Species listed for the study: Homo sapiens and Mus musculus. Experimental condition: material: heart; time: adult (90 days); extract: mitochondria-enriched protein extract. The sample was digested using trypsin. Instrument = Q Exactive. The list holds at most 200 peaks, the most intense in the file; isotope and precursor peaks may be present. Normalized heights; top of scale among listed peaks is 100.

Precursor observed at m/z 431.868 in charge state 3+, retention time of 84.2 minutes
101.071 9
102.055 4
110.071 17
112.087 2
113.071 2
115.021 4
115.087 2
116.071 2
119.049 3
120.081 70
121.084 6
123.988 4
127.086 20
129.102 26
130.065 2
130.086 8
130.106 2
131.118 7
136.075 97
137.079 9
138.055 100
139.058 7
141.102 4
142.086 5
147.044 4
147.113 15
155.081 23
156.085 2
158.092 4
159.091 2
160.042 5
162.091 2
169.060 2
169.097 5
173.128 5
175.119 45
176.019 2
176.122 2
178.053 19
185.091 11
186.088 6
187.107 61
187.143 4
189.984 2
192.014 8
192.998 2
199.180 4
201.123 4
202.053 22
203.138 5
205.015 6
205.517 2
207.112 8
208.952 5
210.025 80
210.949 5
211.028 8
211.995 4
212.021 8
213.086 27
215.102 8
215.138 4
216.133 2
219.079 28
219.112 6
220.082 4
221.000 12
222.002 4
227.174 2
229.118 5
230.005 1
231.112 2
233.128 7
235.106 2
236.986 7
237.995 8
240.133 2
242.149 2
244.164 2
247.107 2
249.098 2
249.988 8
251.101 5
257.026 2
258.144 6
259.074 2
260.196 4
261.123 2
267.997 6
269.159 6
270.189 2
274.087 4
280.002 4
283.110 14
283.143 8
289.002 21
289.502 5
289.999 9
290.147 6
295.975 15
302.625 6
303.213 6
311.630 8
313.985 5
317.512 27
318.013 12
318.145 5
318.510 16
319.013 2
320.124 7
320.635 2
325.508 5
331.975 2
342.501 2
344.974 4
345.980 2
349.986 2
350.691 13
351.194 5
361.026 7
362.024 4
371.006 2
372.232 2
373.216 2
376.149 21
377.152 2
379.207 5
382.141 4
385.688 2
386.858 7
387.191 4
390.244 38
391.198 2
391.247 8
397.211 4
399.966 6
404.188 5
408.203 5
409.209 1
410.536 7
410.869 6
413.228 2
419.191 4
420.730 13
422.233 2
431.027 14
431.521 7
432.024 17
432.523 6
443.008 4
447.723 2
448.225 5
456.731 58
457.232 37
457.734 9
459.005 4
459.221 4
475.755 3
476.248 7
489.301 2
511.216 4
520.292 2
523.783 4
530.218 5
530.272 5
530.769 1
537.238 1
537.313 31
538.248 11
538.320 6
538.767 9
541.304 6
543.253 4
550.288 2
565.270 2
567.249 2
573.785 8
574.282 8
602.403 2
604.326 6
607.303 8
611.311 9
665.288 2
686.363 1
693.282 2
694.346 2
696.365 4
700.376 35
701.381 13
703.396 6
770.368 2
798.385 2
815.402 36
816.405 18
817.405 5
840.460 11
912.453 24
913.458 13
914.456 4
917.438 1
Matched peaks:
| m/z | ion |
|---|---|
| 175.119 | y1 +R |
| 303.213 | y2 +K |
| 390.244 | y3 +S |
| 537.313 | y4 +F |
| 269.159 | y4++ |
| 700.376 | y5 +Y |
| 350.691 | y5++ |
| 815.402 | y6 +D |
| 408.203 | y6++ |
| 912.453 | y7 +P |
| 456.731 | y7++ |
| 219.079 | b2 +AM[+15.9949] |
| 382.141 | b3 +Y |
| 158.092 | y1-NH3 |
| 372.232 | y3-H2O |
| 373.216 | y3-NH3 |
| 447.723 | y7-H2O++ |
| 155.081 | b2-CH4SO |
| 318.145 | b3-CH4SO |
| 693.282 | b6-CH4SO |
| 410.536 | prec-CH4SO+++ |
| 376.149 | int YPD |
| 112.087 | imm. R-NH3 |
| 120.081 | imm. F |
| 136.075 | imm. Y |
| 121.084 | imm. F M+1 |
| 137.079 | imm. Y M+1 |
| 156.085 | b2-CH4SO M+1 |
| 176.122 | y1 M+1 |
| 220.082 | b2 M+1 |
| 351.194 | y5++ M+1 |
| 377.152 | int YPD M+1 |
| 391.247 | y3 M+1 |
| 410.869 | prec-CH4SO+++ M+1 |
| 457.232 | y7++ M+1 |
| 457.734 | y7++ M+2 |
| 538.320 | y4 M+1 |
| 701.381 | y5 M+1 |
| 816.405 | y6 M+1 |
| 817.405 | y6 M+2 |
| 913.458 | y7 M+1 |
| 914.456 | y7 M+2 |
Best candidate: AM[+15.9949]YPDYFSKR
Confidence in the match: 99%
Share of listed intensity explained: 38%
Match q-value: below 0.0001
Species: Mus musculus
Order taken from the database: A1-M2